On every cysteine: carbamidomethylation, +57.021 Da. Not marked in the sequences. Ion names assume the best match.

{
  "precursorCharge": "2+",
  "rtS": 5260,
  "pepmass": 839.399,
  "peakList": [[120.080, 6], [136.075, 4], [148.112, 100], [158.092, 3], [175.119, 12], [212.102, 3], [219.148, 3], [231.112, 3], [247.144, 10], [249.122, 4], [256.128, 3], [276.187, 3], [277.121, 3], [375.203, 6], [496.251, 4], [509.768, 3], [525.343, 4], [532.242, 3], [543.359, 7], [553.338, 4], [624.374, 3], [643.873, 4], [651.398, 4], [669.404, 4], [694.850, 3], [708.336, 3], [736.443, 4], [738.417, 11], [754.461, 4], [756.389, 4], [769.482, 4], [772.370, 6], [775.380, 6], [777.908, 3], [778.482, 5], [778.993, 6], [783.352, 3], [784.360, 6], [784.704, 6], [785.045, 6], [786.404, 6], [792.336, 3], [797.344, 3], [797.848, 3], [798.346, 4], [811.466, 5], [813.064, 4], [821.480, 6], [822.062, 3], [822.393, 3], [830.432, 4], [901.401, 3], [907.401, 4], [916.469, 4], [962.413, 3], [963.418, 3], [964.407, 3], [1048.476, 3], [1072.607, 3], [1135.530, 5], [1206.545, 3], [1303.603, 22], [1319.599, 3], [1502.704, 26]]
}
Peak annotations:
  148.112 a1
  1502.704 y13
  1303.603 y11
  175.119 y1
  247.144 b2
  772.370 y6
  375.203 b3
  120.080 imm(F)
  496.251 y4
  136.075 imm(Y)
  249.122 internal TF
  1048.476 y8
  256.128 internal PGT
  901.401 y7
  532.242 internal PGTFE
  219.148 a2
  158.092 y1-NH3
  231.112 internal TF-H2O
  1206.545 y10
Peptide: [Dimethyl]-FAQPGTFEFEYASR, probable
Calculated monoisotopic mass: 1676.7835 Da; Matched intensity: 54%; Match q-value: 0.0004; Protein match: Paraspeckle component 1 (Pspc1, Q8R326); Taxon: Mus musculus; Observed mass: 1676.783 Da

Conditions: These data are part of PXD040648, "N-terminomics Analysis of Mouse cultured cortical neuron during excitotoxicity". Species: Mus musculus. Recorded for this sample: strain: C57BL/6; material: primary cortical neurons (embryonic, 7 days in vitro); medium: neurobasal medium with B27; extract: N-terminal peptide enrichment (TAILS); fraction: fraction 1. The enzyme used for digestion was trypsin. MS instrument: LTQ Orbitrap | fragmentation: HCD.